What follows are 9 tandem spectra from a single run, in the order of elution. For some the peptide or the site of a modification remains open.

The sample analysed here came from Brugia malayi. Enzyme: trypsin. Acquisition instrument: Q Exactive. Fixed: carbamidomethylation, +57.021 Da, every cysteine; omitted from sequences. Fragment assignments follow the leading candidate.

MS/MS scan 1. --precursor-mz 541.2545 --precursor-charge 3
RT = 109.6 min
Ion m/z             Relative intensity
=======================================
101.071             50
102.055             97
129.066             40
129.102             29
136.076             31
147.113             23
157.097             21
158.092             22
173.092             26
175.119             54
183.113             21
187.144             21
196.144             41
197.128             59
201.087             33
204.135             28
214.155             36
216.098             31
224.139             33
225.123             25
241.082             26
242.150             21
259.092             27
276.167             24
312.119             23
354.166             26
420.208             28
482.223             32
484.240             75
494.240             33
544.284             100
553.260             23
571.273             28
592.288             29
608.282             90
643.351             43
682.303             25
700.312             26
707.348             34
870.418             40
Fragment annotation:
175.119 y1
276.167 y2
494.240 y4
608.282 y5
707.348 y6
242.150 b2
571.273 b5
700.312 b6
158.092 y1-NH3
544.284 y5-CH4SO
643.351 y6-CH4SO
224.139 b2-H2O
225.123 b2-NH3
354.166 b3-NH3
482.223 b4-H2O
553.260 b5-H2O
682.303 b6-H2O
101.071 a1
214.155 a2
102.055 imm. E
Matches:
* QIEEAESQVNAM(ox)TR, near certain, 99%
Calculated monoisotopic mass: 1620.7413 Da
Share of listed intensity explained: 56%
Bond coverage: 8 of 13

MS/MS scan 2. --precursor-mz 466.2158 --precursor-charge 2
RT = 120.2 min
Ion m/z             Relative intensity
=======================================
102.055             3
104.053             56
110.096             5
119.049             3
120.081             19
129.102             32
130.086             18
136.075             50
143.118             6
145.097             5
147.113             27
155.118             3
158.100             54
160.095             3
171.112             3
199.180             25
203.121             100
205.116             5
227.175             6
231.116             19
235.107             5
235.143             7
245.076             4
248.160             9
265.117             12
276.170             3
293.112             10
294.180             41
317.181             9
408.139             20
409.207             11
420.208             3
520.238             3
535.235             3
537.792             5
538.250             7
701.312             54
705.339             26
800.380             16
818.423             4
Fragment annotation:
147.113 y1
294.180 y2
409.207 y3
538.250 y4
701.312 y5
800.380 y6
231.116 b2
129.102 y1-H2O
130.086 y1-NH3
276.170 y2-H2O
520.238 y4-H2O
203.121 a2
245.076 internal-ED
265.117 internal-YE-CO
293.112 internal-YE
408.139 internal-YED
102.055 imm. E
104.053 imm. M
120.081 imm. F
136.075 imm. Y
Matches:
* MVYEDFK, near certain, 99%
Calculated monoisotopic mass: 930.4157 Da
Share of listed intensity explained: 73%
Bond coverage: 6 of 6
Protein: BMA-MYO-3 (Bma-myo-3, A0A1P6BIP7)
Further peaks fit a co-eluting peptide: IIGLDGDTK [z=2] - b2 227.175, y2 248.160, y4 420.208, y5 535.235, y7 705.339, y8 818.423

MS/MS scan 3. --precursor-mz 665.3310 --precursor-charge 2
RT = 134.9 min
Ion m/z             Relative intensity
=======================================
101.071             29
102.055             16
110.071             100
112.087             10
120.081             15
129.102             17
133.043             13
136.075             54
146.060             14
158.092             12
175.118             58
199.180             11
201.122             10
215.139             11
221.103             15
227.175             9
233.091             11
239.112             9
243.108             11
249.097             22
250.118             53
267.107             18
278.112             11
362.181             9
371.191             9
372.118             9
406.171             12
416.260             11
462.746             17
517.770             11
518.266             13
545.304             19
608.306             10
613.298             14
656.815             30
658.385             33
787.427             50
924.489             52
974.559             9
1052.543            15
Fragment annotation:
175.118 y1
416.260 y3
545.304 y4
658.385 y5
787.427 y6
924.489 y7
462.746 y7^2+
1052.543 y8
608.306 y9^2+
278.112 b2
406.171 b3
158.092 y1-NH3
517.770 y8-H2O^2+
518.266 y8-NH3^2+
250.118 a2
656.815 parent-NH3^2+
239.112 internal-HE-CO
249.097 internal-HE-H2O
267.107 internal-HE
371.191 internal-IEQ
101.071 imm. Q
102.055 imm. E
110.071 imm. H
112.087 imm. R-NH3
136.075 imm. Y
Matches:
* NYQHEIEQIR, near certain, 99%
Calculated monoisotopic mass: 1328.6473 Da
Share of listed intensity explained: 79%
Bond coverage: 8 of 9

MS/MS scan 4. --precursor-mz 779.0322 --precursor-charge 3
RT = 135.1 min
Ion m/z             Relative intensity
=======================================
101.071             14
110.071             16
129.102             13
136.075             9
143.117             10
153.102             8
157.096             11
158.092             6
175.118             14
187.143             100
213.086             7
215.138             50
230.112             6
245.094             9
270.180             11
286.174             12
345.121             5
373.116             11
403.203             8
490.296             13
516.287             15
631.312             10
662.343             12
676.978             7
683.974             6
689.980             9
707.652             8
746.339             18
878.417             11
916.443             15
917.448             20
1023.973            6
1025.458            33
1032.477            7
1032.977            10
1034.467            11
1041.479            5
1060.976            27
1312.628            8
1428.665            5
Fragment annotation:
175.118 y1
490.296 y4
662.343 y6
878.417 y8
1041.479 y9
1312.628 y12
1025.458 y18^2+
683.974 y18^3+
1060.976 y19^2+
707.652 y19^3+
215.138 b2
286.174 b3
158.092 y1-NH3
187.143 a2
213.086 internal-PD
373.116 internal-PDC
110.071 imm. H
136.075 imm. Y
Matches:
* TLAPDCIHDGITYSEGDTITR, very likely, 90%
Calculated monoisotopic mass: 2334.0798 Da
Share of listed intensity explained: 60%
Bond coverage: 8 of 20
Further peaks fit a co-eluting peptide: GVIPM(ox)AGTVGEGTTQGLDDLNNR [z=3] - b2 157.096, b3 270.180, y3 403.203, y4 516.287, y5 631.312, y6 746.339, y8 916.443

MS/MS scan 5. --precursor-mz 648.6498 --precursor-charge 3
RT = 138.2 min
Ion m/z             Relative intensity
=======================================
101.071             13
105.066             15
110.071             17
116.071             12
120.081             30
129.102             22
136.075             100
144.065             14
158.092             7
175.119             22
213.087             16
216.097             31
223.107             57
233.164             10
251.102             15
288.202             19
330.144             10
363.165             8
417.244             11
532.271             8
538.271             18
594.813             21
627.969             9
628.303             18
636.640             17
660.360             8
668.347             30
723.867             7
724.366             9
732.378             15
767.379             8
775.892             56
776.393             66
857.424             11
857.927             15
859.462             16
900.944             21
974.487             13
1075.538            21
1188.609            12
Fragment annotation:
175.119 y1
288.202 y2
417.244 y3
532.271 y4
660.360 y5
859.462 y7
974.487 y8
1075.538 y9
538.271 y9^2+
1188.609 y10
594.813 y10^2+
668.347 y11^2+
732.378 y12^2+
775.892 y13^2+
857.424 y14^2+
900.944 y15^2+
144.065 b1
158.092 y1-NH3
723.867 y12-NH3^2+
767.379 y13-NH3^2+
213.087 b2-H2O
116.071 a1
216.097 internal-SQ
223.107 internal-SY-CO
251.102 internal-SY
363.165 internal-SQF
101.071 imm. Q
120.081 imm. F
136.075 imm. Y
724.366 y12-NH3^2+ isotope
776.393 y13^2+ isotope
857.927 y14^2+ isotope
Matches:
* (ac)-TSYSQFLTDAQKDELR, near certain, 99%
Calculated monoisotopic mass: 1942.9272 Da
Share of listed intensity explained: 86%
Bond coverage: 14 of 15
Protein: Fructose-bisphosphate aldolase (bma-aldo-1, A0A0H5S7G0)

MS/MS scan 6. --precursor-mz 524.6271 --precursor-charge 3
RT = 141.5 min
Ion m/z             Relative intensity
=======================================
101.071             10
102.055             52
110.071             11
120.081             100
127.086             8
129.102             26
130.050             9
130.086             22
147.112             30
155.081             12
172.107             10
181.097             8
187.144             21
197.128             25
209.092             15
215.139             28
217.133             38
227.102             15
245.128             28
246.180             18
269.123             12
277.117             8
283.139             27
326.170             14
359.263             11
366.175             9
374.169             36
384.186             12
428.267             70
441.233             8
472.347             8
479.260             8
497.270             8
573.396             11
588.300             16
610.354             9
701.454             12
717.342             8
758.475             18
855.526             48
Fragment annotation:
147.112 y1
246.180 y2
359.263 y3
472.347 y4
573.396 y5
701.454 y6
758.475 y7
855.526 y8
428.267 y8^2+
215.139 b2
441.233 b4
588.300 b5
717.342 b6
129.102 y1-H2O
130.086 y1-NH3
197.128 b2-H2O
326.170 b3-H2O
187.144 a2
127.086 internal-PG-CO
155.081 internal-PG
209.092 internal-EP-H2O
217.133 internal-PF-CO
227.102 internal-EP
245.128 internal-PF
277.117 internal-FE
283.139 internal-PGQ
374.169 internal-EPF
384.186 internal-PGQT
497.270 internal-PGQTL
610.354 internal-PGQTLL
101.071 imm. Q
102.055 imm. E
120.081 imm. F
Matches:
* LTEPFEPGQTLLVK, near certain, 99%
Calculated monoisotopic mass: 1570.8607 Da
Share of listed intensity explained: 92%
Bond coverage: 11 of 13
Protein: Galectin (Bma-lec-2, A0A0H5S1P8)

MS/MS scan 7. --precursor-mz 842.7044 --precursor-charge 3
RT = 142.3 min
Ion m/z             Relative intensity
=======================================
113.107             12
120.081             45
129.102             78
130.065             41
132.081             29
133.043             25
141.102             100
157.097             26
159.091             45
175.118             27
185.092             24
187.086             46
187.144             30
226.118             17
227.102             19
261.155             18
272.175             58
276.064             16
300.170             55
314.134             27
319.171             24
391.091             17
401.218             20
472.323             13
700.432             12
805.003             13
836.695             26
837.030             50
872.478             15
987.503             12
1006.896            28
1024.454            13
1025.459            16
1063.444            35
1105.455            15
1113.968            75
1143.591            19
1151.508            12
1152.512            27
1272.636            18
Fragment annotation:
261.155 y2
1006.896 y17^2+
1063.444 y18^2+
1113.968 y19^2+
805.003 y20^3+
300.170 b2
401.218 b3
129.102 y1-H2O
1105.455 y19-NH3^2+
272.175 a2
836.695 parent-H2O^3+
837.030 parent-NH3^3+
391.091 internal-CDD
133.043 imm. C(cam)
159.091 imm. W
Matches:
* LWTLCDDEDSTKNELDDNTNK, toss-up, 60%

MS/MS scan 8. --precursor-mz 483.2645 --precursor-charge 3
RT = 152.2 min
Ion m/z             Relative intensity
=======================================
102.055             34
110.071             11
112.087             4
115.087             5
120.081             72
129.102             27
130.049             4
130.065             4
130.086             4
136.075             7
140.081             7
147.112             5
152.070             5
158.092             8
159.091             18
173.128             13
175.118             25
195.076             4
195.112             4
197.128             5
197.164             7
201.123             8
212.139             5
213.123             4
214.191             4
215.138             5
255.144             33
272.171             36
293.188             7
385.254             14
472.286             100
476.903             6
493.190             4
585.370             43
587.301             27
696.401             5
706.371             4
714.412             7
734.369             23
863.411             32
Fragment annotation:
175.118 y1
272.171 y2
385.254 y3
585.370 y5
293.188 y5^2+
714.412 y6
587.301 b5
734.369 b6
863.411 b7
158.092 y1-NH3
255.144 y2-NH3
696.401 y6-H2O
214.191 a2
706.371 a6
173.128 internal-IS-CO
201.123 internal-IS
493.190 internal-ETDF
102.055 imm. E
112.087 imm. R-NH3
120.081 imm. F
Matches:
* KIETDFEISIPR, near certain, 99%
Calculated monoisotopic mass: 1446.7718 Da
Share of listed intensity explained: 63%
Bond coverage: 6 of 11
Protein: Vitellogenin domain-containing protein (Bm14109, A0A4E9FEZ1)

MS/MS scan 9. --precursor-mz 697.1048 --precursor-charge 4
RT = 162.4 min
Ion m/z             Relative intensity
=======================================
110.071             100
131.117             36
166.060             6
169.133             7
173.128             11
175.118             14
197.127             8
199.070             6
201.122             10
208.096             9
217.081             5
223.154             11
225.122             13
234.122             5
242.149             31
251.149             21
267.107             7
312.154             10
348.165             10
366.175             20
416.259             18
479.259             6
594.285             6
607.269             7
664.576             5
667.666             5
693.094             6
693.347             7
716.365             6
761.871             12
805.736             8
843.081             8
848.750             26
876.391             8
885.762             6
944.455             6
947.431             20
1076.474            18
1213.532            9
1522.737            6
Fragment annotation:
175.118 y1
416.259 y3
716.365 y6
876.391 y7
947.431 y8
1076.474 y9
1213.532 y10
607.269 y10^2+
1522.737 y13
761.871 y13^2+
944.455 y16^2+
667.666 y17^3+
805.736 y21^3+
848.750 y22^3+
242.149 b2
225.122 b2-NH3
169.133 internal-PV-CO
173.128 internal-SL-CO
197.127 internal-PV
199.070 internal-ES-H2O
201.122 internal-SL
217.081 internal-ES
223.154 internal-IH-CO
251.149 internal-IH
267.107 internal-HE
312.154 internal-DPV
366.175 internal-DIH
479.259 internal-DIHL
110.071 imm. H
Matches:
* LQESLVDIHLDPVLHEACANDIQR, near certain, 99%
Calculated monoisotopic mass: 2784.3865 Da
Share of listed intensity explained: 81%
Bond coverage: 12 of 23
Protein: Bm3368, isoform a (Bm3368, A0A0J9XWM0)